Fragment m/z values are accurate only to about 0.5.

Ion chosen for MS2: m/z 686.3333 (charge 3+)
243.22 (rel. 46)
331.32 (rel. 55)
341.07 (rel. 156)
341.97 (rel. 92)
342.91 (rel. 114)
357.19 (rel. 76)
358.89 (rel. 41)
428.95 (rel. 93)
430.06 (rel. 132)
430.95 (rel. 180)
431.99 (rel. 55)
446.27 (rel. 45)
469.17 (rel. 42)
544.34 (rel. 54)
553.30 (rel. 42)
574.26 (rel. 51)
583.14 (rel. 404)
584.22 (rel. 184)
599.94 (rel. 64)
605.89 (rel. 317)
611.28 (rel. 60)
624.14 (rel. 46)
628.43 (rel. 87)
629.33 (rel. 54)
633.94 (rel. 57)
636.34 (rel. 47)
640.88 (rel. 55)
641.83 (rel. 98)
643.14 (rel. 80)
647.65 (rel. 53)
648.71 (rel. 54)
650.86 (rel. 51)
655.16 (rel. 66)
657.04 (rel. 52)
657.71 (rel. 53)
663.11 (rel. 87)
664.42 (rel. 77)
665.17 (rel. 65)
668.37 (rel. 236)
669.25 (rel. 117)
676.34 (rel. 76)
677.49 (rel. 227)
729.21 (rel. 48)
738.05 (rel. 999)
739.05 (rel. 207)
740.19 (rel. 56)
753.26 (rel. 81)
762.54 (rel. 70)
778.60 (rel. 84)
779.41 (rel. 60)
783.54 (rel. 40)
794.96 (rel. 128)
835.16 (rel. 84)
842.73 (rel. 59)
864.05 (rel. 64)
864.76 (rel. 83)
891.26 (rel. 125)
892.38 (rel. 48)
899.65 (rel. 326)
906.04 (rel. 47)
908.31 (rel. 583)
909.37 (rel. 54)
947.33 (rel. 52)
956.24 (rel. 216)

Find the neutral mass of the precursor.
2055.978 Da, i.e. (m/z − 1.00728) × 3.

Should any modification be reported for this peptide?
Yes. To be listed: oxidation on M13.

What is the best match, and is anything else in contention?
- LEPENPPPYEEAM(ox)NVALK: 99%

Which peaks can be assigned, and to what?
y4 430.06
y5 +N 544.34
y8 +EAM(ox) 891.26
y11^2+ +PYE 640.88
y13^2+ +PP 738.05
y14^2+ +N 794.96
y16^2+ +PE 908.31
b4 469.17
b5 +N 583.14
b16^2+ 899.65
b17^2+ +L 956.24
b6-17 663.11
b5 M+1 584.22
y8 M+1 892.38

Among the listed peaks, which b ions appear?
b4, b5, b16 and b17.

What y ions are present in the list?
y4, y5, y8, y11, y13, y14 and y16.

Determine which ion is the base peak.
Ion y13^2+ is the peak at m/z 738.05: the last 13 residues (PPPYEEAMNVALK), charge 2+.

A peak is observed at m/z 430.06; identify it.
That's y4 at m/z 430.06, in other words the last 4 residues (VALK), charge 1+.